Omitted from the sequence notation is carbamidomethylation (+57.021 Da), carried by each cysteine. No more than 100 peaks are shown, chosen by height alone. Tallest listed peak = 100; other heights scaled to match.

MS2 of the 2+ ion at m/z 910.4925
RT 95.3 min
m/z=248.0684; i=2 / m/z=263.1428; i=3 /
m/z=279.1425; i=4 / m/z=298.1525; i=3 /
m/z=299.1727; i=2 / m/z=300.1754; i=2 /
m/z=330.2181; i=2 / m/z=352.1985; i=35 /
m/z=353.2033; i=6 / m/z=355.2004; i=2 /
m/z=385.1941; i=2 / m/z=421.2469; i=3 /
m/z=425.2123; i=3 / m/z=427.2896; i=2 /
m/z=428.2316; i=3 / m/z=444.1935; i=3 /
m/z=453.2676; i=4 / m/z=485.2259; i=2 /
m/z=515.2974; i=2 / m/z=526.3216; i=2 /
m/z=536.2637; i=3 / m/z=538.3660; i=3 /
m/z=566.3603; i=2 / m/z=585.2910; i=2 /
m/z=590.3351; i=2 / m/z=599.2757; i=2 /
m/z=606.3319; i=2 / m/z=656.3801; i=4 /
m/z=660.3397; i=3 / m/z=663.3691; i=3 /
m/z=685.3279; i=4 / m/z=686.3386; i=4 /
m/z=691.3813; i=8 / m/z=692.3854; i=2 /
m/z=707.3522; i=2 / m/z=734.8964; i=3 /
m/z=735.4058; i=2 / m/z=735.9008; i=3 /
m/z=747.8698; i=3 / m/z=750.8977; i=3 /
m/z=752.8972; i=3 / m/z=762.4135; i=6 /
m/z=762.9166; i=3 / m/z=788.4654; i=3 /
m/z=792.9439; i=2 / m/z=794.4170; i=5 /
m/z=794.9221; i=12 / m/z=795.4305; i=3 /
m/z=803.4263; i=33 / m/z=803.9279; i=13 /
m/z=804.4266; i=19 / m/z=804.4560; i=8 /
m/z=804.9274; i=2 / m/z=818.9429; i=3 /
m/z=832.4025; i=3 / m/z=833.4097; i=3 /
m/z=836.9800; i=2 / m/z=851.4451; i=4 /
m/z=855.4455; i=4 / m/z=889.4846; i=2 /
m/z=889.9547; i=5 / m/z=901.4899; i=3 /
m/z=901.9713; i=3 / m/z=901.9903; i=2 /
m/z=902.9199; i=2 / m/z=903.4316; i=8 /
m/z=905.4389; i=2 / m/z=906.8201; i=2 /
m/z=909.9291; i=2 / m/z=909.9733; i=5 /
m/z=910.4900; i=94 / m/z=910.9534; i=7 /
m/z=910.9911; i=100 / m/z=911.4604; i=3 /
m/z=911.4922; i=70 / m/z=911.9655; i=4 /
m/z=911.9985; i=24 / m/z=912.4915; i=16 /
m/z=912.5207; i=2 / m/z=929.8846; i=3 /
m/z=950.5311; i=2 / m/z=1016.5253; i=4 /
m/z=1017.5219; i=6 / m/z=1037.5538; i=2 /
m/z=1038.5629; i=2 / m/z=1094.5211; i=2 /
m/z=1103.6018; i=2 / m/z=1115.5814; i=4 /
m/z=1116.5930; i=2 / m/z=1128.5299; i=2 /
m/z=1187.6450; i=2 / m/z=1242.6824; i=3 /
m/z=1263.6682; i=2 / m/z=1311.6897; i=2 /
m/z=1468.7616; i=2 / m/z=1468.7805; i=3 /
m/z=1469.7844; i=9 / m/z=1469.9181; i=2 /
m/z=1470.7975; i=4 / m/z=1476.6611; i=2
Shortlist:
- TIHPELLLAFTFFDR	99%
Mods: none | Molecular formula: C88H130N20O22 | Monoisotopic mass: 1818.9669 Da | Cleavages seen: 8 of 14 | Neutral mass: 1818.970 Da | Residues the ladder does not order: T1-I2, P4-E5, T11-R15
Fragment ions:
b3 352.1985
b3 iso1 353.2033
y5 685.3279
b6 691.3813
b6 iso1 692.3854
y12^2+ 734.8964
y13-H2O^2+ 794.4170
y13-NH3^2+ 794.9221
y13-NH3^2+ iso1 795.4305
y13^2+ 803.4263
y13^2+ iso1 803.9279
y13^2+ iso2 804.4266
b7 804.4560
y13^2+ iso3 804.9274
y6 832.4025
y6 iso1 833.4097
y14-NH3^2+ 851.4451
prec-H2O^2+ 901.4899
prec-NH3^2+ 901.9713
prec-H2O^2+ iso1 901.9903
y7 903.4316
prec^2+ 910.4900
prec^2+ iso1 910.9911
prec^2+ iso2 911.4922
prec^2+ iso3 911.9985
y8 1016.5253
y10 1242.6824
y12 1468.7805

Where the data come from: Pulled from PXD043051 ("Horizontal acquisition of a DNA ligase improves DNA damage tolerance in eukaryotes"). The sample under study is from Adineta vaga. The sample: material: whole animal soluble protein extract. The proteins underwent trypsin digestion. The measurements were made on timsTOF Pro.